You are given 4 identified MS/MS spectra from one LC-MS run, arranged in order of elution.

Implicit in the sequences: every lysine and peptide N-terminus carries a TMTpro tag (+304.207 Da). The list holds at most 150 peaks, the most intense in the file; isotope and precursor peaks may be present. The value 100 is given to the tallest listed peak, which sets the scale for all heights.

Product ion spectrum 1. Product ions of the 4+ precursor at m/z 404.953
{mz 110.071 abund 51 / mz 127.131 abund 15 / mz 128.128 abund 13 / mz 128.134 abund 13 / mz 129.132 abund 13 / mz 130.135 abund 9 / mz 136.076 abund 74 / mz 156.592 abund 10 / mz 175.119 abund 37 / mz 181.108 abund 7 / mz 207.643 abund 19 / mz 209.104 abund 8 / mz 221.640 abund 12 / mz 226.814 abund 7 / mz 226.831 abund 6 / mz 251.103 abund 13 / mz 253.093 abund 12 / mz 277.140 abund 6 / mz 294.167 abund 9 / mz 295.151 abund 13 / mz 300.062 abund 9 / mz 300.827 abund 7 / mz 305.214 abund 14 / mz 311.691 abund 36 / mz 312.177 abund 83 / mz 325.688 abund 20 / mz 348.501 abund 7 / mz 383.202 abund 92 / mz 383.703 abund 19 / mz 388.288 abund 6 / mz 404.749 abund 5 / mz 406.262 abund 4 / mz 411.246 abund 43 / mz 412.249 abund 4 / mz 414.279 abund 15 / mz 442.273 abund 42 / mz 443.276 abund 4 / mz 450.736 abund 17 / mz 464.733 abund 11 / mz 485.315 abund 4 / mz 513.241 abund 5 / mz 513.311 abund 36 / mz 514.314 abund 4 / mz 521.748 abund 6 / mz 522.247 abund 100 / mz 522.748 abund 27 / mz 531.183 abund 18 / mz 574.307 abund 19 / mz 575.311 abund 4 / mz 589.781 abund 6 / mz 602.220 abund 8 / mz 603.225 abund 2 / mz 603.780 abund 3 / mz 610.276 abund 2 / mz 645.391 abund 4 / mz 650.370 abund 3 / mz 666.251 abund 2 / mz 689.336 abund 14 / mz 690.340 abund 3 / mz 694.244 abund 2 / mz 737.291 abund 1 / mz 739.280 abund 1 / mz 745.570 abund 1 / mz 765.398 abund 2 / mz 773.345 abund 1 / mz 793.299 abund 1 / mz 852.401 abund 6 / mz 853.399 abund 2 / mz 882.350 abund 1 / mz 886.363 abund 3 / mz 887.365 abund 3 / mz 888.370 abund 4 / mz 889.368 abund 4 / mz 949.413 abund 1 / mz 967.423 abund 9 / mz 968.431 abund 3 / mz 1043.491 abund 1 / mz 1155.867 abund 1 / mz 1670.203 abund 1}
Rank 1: HAHDYDYVHR (prob. 99%)
PTMs: only the fixed ones
Elemental formula: C66[13C]7H102N20[15N]2O20
Ions assigned: 175.119 is y1 +R | 312.177 is y2 +H | 156.592 is y2^2+ | 411.246 is y3 +V | 574.307 is y4 +Y | 689.336 is y5 +D | 852.401 is y6 +Y | 967.423 is y7 +D | 442.273 is b1 +H | 221.640 is b1^2+ | 513.311 is b2 +A | 650.370 is b3 +H | 325.688 is b3^2+ | 765.398 is b4 +D | 383.202 is b4^2+ | 464.733 is b5^2+ +Y | 1043.491 is b6 +D | 522.247 is b6^2+ | 348.501 is b6^3+ | 603.780 is b7^2+ +Y | 294.167 is y2-H2O | 295.151 is y2-NH3 | 949.413 is y7-H2O | 513.241 is b6-H2O^2+ | 414.279 is a1 | 485.315 is a2 | 181.108 is int. AH-CO | 209.104 is int. AH | 253.093 is int. HD | 531.183 is int. HDYD | 110.071 is immonium H | 136.076 is immonium Y | 305.214 is cleaved tag | 127.131 is reporter ion | 128.128 is reporter ion | 128.134 is reporter ion | 129.132 is reporter ion | 130.135 is reporter ion | 383.703 is b4^2+ isotope | 412.249 is y3 isotope | 443.276 is b1 isotope | 514.314 is b2 isotope | 522.748 is b6^2+ isotope | 575.311 is y4 isotope | 690.340 is y5 isotope | 853.399 is y6 isotope | 968.431 is y7 isotope

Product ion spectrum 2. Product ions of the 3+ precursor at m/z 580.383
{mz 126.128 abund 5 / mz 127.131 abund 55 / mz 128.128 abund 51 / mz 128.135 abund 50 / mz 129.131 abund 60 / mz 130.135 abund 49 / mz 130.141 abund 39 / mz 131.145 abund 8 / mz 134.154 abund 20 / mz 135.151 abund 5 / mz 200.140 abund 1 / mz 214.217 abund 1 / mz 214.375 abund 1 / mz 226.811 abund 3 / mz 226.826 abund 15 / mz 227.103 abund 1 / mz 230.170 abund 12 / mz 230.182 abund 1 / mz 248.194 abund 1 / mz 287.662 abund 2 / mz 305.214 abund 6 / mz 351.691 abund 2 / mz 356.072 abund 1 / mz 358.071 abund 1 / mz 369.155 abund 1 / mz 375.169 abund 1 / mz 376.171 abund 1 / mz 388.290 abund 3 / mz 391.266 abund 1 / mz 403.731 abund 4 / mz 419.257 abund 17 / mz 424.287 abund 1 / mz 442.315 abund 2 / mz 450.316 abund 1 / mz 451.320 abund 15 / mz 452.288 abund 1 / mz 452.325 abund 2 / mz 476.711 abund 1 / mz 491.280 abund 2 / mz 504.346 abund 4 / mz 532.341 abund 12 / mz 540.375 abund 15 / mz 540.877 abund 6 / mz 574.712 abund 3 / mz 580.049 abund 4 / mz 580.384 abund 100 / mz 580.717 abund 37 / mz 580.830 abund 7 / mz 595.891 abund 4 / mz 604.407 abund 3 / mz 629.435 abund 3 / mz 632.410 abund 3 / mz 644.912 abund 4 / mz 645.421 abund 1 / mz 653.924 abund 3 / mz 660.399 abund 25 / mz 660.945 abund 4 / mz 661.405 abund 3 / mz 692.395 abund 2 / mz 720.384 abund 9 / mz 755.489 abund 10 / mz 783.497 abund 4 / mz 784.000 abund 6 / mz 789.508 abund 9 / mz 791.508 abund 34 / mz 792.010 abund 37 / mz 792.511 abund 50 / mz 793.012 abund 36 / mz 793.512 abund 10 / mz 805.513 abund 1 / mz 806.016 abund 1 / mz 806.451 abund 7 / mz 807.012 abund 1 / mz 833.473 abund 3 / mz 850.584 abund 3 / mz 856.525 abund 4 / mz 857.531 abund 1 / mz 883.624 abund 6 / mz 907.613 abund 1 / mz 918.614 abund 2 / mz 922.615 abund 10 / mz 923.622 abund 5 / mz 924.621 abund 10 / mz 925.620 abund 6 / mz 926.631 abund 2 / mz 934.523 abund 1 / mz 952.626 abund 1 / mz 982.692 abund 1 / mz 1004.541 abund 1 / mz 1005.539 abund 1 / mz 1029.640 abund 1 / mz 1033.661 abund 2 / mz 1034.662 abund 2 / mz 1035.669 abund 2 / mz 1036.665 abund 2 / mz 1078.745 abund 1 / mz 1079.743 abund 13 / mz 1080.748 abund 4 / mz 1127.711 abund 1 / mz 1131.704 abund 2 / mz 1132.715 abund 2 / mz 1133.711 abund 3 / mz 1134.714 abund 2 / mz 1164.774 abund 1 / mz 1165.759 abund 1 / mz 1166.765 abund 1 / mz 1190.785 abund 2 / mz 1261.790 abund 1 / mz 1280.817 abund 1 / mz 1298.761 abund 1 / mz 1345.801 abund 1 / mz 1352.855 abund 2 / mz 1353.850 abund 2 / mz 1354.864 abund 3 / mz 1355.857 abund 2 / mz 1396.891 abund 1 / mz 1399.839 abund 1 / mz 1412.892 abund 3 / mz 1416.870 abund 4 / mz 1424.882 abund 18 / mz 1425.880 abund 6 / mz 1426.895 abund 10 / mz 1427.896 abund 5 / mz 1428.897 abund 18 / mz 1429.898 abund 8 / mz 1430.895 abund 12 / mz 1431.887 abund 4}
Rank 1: NIQPVKK (prob. 99%)
PTMs: only the fixed ones
Elemental formula: C61[13C]21H142N14[15N]6O19
Ions assigned: 451.320 is y1 +K | 883.624 is y2 +K | 442.315 is y2^2+ | 982.692 is y3 +V | 1079.743 is y4 +P | 540.375 is y4^2+ | 604.407 is y5^2+ +Q | 660.945 is y6^2+ +I | 419.257 is b1 +N | 532.341 is b2 +I | 660.399 is b3 +Q | 856.525 is b5 +PV | 644.912 is b6^2+ +K | 1190.785 is y5-NH3 | 595.891 is y5-NH3^2+ | 391.266 is a1 | 504.346 is a2 | 632.410 is a3 | 574.712 is parent-NH3^3+ | 580.384 is parent^3+ | 629.435 is int. PVK | 305.214 is cleaved tag | 126.128 is reporter ion | 127.131 is reporter ion | 128.128 is reporter ion | 128.135 is reporter ion | 129.131 is reporter ion | 130.135 is reporter ion | 130.141 is reporter ion | 131.145 is reporter ion | 134.154 is reporter ion | 135.151 is reporter ion | 452.325 is y1 isotope | 540.877 is y4^2+ isotope | 580.717 is parent^3+ isotope | 661.405 is b3 isotope | 857.531 is b5 isotope | 1080.748 is y4 isotope

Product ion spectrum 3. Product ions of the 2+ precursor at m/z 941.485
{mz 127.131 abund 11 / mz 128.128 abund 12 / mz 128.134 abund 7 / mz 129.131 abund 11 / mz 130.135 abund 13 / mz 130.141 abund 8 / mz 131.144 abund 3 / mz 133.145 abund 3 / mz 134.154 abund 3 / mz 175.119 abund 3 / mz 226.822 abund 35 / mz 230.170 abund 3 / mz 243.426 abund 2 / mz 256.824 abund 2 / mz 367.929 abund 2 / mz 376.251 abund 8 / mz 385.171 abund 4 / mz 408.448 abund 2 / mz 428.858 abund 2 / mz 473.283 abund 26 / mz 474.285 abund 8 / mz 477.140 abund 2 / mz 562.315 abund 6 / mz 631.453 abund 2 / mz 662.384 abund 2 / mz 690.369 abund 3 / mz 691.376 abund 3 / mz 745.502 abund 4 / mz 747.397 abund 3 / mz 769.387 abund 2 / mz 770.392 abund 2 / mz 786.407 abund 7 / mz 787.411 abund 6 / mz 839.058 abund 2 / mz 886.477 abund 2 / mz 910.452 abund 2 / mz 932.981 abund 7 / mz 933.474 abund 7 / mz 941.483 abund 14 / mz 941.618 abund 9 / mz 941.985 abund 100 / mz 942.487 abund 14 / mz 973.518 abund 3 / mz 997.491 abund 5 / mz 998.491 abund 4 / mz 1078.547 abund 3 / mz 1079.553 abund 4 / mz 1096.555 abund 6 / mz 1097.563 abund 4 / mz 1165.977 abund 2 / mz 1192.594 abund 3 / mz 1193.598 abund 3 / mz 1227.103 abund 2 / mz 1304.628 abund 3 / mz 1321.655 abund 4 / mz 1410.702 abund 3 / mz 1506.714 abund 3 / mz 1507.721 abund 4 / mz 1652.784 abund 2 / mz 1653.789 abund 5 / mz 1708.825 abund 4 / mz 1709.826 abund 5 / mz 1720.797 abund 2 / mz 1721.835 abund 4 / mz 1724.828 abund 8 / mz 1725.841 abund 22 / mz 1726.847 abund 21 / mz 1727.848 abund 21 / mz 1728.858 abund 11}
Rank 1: AGEQGYSVPTDAINR (prob. 99%)
PTMs: only the fixed ones
Elemental formula: C74[13C]7H129N21[15N]2O28
Ions assigned: 175.119 is y1 +R | 473.283 is y4 +AIN | 786.407 is y7 +PTD | 1192.594 is y11 | 1506.714 is y14 +GEQ | 376.251 is b1 +A | 562.315 is b3 +GE | 690.369 is b4 +Q | 747.397 is b5 +G | 910.452 is b6 +Y | 997.491 is b7 +S | 1096.555 is b8 +V | 1193.598 is b9 +P | 769.387 is y7-NH3 | 1078.547 is b8-H2O | 932.981 is parent-NH3^2+ | 941.483 is parent^2+ | 385.171 is int. PTDA | 127.131 is reporter ion | 128.128 is reporter ion | 128.134 is reporter ion | 129.131 is reporter ion | 130.135 is reporter ion | 130.141 is reporter ion | 131.144 is reporter ion | 133.145 is reporter ion | 134.154 is reporter ion | 474.285 is y4 isotope | 691.376 is b4 isotope | 787.411 is y7 isotope | 933.474 is parent-NH3^2+ isotope | 998.491 is b7 isotope | 1097.563 is b8 isotope | 1507.721 is y14 isotope

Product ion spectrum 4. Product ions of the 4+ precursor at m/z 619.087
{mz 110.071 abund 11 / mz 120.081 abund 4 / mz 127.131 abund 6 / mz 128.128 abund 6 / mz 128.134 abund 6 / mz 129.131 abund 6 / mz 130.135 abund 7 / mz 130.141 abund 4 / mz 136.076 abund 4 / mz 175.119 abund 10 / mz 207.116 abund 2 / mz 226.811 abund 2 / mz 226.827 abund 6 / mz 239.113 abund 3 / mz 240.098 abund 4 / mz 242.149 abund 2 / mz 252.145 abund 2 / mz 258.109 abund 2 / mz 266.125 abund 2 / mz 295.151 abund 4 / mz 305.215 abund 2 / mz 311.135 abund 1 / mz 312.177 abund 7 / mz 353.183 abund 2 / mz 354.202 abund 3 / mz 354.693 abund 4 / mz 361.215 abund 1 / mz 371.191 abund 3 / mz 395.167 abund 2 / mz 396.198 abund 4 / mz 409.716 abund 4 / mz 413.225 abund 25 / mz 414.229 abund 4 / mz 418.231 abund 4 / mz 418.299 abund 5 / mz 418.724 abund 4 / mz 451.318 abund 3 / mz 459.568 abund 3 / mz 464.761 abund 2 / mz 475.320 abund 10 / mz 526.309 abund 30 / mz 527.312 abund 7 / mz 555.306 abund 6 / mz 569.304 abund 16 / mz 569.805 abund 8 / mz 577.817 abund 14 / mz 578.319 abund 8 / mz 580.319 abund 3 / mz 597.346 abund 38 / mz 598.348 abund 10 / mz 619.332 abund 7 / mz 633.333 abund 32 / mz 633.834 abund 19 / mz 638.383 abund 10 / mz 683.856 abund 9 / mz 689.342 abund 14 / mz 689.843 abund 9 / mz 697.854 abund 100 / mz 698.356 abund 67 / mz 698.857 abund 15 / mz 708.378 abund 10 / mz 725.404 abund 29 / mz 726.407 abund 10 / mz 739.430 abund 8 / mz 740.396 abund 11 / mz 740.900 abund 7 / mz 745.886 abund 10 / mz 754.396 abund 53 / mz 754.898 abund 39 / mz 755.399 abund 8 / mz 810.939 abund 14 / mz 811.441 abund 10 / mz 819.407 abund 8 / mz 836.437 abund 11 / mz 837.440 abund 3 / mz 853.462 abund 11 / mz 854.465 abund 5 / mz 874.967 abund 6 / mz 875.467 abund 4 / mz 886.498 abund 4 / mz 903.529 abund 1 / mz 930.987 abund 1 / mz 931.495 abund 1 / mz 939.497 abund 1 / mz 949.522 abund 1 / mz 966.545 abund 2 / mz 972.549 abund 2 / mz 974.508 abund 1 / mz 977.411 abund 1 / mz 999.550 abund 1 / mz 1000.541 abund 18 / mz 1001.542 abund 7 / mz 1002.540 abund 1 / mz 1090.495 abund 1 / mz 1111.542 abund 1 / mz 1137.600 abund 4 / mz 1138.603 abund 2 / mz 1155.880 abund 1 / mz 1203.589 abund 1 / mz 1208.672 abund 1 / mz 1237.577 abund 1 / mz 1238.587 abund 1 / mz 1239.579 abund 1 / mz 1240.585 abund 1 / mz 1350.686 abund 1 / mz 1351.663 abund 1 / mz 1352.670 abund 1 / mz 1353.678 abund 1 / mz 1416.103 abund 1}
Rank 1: LGYTFNHQELLQQALTHR (prob. 99%)
PTMs: only the fixed ones
Elemental formula: C105[13C]7H174N30[15N]2O31
Ions assigned: 175.119 is y1 +R | 312.177 is y2 +H | 413.225 is y3 +T | 207.116 is y3^2+ | 526.309 is y4 +L | 597.346 is y5 +A | 725.404 is y6 +Q | 853.462 is y7 +Q | 966.545 is y8 +L | 1208.672 is y10 +EL | 418.299 is b1 +L | 475.320 is b2 +G | 638.383 is b3 +Y | 739.430 is b4 +T | 886.498 is b5 +F | 1000.541 is b6 +N | 1137.600 is b7 +H | 569.304 is b7^2+ | 633.333 is b8^2+ +Q | 697.854 is b9^2+ +E | 754.396 is b10^2+ +L | 810.939 is b11^2+ +L | 874.967 is b12^2+ +Q | 974.508 is b14^2+ +QA | 295.151 is y2-NH3 | 396.198 is y3-NH3 | 580.319 is y5-NH3 | 708.378 is y6-NH3 | 354.202 is y6-H2O^2+ | 354.693 is y6-NH3^2+ | 836.437 is y7-NH3 | 418.231 is y7-H2O^2+ | 418.724 is y7-NH3^2+ | 949.522 is y8-NH3 | 689.342 is b9-NH3^2+ | 745.886 is b10-NH3^2+ | 972.549 is a6 | 239.113 is int. TH | 240.098 is int. QE-H2O | 242.149 is int. LQ | 258.109 is int. QE | 266.125 is int. HQ | 353.183 is int. QEL-H2O | 371.191 is int. QEL | 395.167 is int. HQE | 110.071 is immonium H | 120.081 is immonium F | 136.076 is immonium Y | 305.215 is cleaved tag | 127.131 is reporter ion | 128.128 is reporter ion | 128.134 is reporter ion | 129.131 is reporter ion | 130.135 is reporter ion | 130.141 is reporter ion | 414.229 is y3 isotope | 527.312 is y4 isotope | 569.805 is b7^2+ isotope | 598.348 is y5 isotope | 633.834 is b8^2+ isotope | 689.843 is b9-NH3^2+ isotope | 698.356 is b9^2+ isotope | 698.857 is b9^2+ 2nd isotope | 726.407 is y6 isotope | 754.898 is b10^2+ isotope | 755.399 is b10^2+ 2nd isotope | 811.441 is b11^2+ isotope | 837.440 is y7-NH3 isotope | 854.465 is y7 isotope | 875.467 is b12^2+ isotope | 1001.542 is b6 isotope | 1002.540 is b6 2nd isotope | 1138.603 is b7 isotope

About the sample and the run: Digestion: trypsin. The peptides were measured on Orbitrap Fusion Lumos.